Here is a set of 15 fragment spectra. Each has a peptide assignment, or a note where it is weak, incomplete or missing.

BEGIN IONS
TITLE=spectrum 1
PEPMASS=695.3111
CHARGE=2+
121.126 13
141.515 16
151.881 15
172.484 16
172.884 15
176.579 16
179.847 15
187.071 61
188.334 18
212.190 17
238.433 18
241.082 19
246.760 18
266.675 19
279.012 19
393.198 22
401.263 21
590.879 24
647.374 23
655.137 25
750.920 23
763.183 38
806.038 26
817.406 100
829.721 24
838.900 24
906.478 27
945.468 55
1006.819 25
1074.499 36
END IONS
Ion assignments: 187.071: b2, 817.406: y7, 945.468: y9, 1074.499: y10
Best match: GEEEGAANENIEK
Reliability: probable
Bond coverage: 4 of 12
Precursor neutral mass: 1388.608 Da

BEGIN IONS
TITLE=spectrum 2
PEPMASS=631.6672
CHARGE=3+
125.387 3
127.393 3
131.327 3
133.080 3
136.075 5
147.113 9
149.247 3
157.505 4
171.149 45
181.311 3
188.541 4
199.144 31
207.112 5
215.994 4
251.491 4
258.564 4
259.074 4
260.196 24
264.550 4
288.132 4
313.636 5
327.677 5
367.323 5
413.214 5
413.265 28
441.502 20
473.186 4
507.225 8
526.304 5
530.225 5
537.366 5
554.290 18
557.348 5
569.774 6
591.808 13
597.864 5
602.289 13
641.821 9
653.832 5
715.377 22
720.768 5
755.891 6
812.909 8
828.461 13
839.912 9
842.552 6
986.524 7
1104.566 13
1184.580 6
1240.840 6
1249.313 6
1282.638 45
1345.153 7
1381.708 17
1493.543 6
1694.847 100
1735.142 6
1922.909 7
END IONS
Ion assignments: 136.075: immonium Y, 147.113: y1, 171.149: a2, 199.144: b2, 260.196: y2, 413.214: internal-VANQ, 641.821: y10 2+, 1282.638: y10, 1381.708: y11, 1694.847: y14
Best match: VVANQVVDNYYRPDLK
Reliability: probable
Bond coverage: 5 of 15
Precursor neutral mass: 1891.980 Da

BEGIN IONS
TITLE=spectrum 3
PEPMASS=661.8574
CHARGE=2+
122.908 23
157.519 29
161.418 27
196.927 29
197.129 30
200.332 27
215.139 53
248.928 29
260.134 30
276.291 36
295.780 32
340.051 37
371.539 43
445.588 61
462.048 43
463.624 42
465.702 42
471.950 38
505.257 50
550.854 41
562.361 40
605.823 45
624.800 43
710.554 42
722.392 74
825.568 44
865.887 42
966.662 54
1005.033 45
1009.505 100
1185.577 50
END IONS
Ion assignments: 197.129: b2-H2O, 215.139: b2, 505.257: y9 2+, 722.392: y6, 1009.505: y9
Best match: ITVTADGQFSKR
Reliability: probable
Bond coverage: 3 of 11
Precursor neutral mass: 1321.700 Da

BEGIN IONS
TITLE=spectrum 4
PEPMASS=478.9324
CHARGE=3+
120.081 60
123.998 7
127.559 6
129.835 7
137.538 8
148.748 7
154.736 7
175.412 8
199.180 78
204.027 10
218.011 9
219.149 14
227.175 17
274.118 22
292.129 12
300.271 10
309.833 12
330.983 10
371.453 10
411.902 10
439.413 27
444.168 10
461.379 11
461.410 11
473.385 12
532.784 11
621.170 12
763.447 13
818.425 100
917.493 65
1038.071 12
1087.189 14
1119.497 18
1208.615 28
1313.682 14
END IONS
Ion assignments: 120.081: immonium F, 199.180: a2, 227.175: b2, 274.118: internal-GSF-H2O, 292.129: internal-GSF, 532.784: y9 2+, 818.425: y7, 917.493: y8, 1208.615: y11
Best match: LLGSFVEEIDGKK
Reliability: probable
Bond coverage: 4 of 12
Precursor neutral mass: 1433.775 Da

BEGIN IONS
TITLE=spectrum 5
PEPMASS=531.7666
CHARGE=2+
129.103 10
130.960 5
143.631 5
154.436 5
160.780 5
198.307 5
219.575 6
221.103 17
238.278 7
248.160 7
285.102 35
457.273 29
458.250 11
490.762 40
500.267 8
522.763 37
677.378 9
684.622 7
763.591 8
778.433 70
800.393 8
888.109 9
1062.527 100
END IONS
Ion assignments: 129.103: y1-H2O, 221.103: b2-CH4SO, 248.160: y2, 285.102: b2, 458.250: y9 2+, 522.763: precursor-H2O 2+, 677.378: y7, 778.433: y8, 1062.527: precursor
Best match: M[Oxidation]HTLASASTK
Reliability: probable
Bond coverage: 4 of 9
Precursor neutral mass: 1061.519 Da

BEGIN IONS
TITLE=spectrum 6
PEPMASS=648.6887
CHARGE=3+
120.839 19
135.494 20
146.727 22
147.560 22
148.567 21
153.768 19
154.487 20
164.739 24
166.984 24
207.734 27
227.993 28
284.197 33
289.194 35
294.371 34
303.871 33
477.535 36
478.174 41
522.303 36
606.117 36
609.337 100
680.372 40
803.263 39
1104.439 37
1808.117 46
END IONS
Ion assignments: 284.197: b3, 522.303: y4, 609.337: y5, 680.372: y6
Best match: LGLLFVYDLETASAIYR
Reliability: probable
Bond coverage: 4 of 16
Precursor neutral mass: 1943.044 Da

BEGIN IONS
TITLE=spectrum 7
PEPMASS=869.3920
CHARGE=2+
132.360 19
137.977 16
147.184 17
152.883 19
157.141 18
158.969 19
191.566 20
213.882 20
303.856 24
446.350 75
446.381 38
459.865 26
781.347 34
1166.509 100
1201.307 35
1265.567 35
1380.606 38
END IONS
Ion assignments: 781.347: y16-H2O 2+, 1166.509: y12, 1265.567: y13, 1380.606: y14
Best match: ASQADVDASDVSAASESK
Reliability: possible
Precursor neutral mass: 1736.769 Da

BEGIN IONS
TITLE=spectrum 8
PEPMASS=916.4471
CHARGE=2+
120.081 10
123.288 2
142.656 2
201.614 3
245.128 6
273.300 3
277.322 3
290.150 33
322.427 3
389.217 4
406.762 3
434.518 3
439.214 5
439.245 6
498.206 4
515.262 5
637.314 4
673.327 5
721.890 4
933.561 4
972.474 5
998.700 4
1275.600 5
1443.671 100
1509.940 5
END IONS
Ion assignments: 120.081: immonium F, 290.150: b3, 389.217: b4, 673.327: y5, 972.474: y8, 1443.671: y13
Best match: AAFVPASESAIDTSYFR
Reliability: probable
Bond coverage: 4 of 16
Precursor neutral mass: 1830.880 Da

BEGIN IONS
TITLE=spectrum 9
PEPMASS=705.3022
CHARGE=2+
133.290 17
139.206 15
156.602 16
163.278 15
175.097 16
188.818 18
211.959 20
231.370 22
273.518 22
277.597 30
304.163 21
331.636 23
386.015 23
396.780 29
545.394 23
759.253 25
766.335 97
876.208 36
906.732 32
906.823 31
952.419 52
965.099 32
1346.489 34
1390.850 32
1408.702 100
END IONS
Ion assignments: 304.163: y2, 766.335: y6, 952.419: y7
Best match: VNDEWFADEER
Reliability: probable
Bond coverage: 3 of 10
Precursor neutral mass: 1408.590 Da

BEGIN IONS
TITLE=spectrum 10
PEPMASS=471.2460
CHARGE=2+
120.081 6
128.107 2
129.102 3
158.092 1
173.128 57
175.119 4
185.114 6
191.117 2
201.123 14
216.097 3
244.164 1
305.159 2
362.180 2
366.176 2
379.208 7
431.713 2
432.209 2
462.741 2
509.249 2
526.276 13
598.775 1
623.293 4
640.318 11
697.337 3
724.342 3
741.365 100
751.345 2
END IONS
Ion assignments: 120.081: immonium F, 158.092: y1-NH3, 173.128: a2, 175.119: y1, 201.123: b2, 216.097: internal-TN, 305.159: y2-NH3, 362.180: y3-NH3, 379.208: y3, 509.249: y4-NH3, 526.276: y4, 623.293: y5-NH3, 640.318: y5, 724.342: y6-NH3, 741.365: y6
Best match: TVTNFGFR
Reliability: confident
Bond coverage: 5 of 7
Precursor neutral mass: 940.477 Da

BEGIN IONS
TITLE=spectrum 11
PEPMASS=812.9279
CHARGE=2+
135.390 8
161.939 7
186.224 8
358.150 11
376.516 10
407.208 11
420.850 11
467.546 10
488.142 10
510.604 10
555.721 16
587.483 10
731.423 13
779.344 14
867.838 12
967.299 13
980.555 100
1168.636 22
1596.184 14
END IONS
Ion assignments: 358.150: b3, 980.555: y9, 1168.636: y11
Best match: GWNVTSPGPLDNVLR
Reliability: possible
Precursor neutral mass: 1623.841 Da

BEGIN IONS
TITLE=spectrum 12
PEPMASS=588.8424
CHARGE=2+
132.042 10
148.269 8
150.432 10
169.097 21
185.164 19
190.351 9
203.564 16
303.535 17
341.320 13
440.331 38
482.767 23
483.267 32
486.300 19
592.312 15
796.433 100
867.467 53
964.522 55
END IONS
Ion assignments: 169.097: internal-PA, 185.164: a2, 482.767: y8 2+, 486.300: y4, 592.312: internal-PAFYI, 796.433: y6, 867.467: y7, 964.522: y8
Best match: IVPAFYIPTR
Reliability: probable
Bond coverage: 4 of 9
Precursor neutral mass: 1175.670 Da

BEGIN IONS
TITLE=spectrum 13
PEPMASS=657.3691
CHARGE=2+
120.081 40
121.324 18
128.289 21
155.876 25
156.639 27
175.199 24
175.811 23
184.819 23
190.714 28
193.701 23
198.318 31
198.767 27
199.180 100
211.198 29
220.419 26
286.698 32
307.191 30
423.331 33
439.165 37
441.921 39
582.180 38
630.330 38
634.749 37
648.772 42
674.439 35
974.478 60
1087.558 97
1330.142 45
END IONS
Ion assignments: 199.180: a2, 630.330: y6, 974.478: y9, 1087.558: y10
Best match: ILIGTWNVGQGR
Reliability: probable
Bond coverage: 3 of 11
Precursor neutral mass: 1312.724 Da

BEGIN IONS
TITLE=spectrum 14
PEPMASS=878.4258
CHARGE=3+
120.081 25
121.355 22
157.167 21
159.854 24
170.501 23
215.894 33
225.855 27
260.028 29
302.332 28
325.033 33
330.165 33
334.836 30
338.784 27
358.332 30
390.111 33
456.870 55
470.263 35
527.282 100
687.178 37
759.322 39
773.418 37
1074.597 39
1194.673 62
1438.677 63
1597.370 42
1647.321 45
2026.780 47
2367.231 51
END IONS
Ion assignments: 120.081: immonium F, 330.165: b3, 470.263: y4, 527.282: y5, 773.418: y7
Best match: IDTFWMSEAGIVDTFFFVGPEPK
Reliability: possible
Precursor neutral mass: 2632.256 Da

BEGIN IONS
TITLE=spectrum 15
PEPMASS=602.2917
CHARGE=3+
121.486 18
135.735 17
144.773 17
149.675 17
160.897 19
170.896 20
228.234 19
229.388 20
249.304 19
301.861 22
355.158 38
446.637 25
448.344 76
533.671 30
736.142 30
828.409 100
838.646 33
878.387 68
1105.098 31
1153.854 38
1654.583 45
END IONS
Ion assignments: 355.158: internal-PEQ, 828.409: y7, 878.387: b7
Best match: [Acetyl]-AEEYKNTVPEQETPK
Reliability: possible
Precursor neutral mass: 1803.853 Da

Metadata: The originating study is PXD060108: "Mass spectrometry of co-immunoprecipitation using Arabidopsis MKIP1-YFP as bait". This sample is of Arabidopsis thaliana origin. Digestion of the proteins employed trypsin. Acquired on Q Exactive. Peaks come from MaxQuant's processed lists, in which most multiply charged fragments are given as 1+.